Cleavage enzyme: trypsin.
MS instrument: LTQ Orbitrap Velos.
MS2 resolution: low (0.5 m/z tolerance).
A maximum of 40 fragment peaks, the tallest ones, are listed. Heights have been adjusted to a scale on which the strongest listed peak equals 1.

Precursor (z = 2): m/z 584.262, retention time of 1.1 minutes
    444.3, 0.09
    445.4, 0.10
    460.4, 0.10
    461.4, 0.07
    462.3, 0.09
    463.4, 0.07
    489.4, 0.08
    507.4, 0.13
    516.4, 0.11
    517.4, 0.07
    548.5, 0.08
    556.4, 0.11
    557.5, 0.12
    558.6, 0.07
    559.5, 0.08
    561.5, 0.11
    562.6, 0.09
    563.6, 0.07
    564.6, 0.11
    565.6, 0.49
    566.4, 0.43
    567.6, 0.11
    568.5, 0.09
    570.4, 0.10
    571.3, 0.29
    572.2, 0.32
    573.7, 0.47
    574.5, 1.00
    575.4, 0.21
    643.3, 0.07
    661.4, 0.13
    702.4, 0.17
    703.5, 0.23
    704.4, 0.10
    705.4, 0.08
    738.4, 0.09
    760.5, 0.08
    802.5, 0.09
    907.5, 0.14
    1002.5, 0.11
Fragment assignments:
* 574.5 = y5
* 661.4 = y6
* 507.4 = b4
* 738.4 = b7
* 1002.5 = b9
* 556.4 = y5-H2O
* 643.3 = y6-H2O
* 489.4 = b4-H2O
Best match: EYTLSGSYTF (99%)
Elemental formula: C54H74N10O19
Backbone bonds with an ion: 4 of 9
Observed mass: 1166.509 Da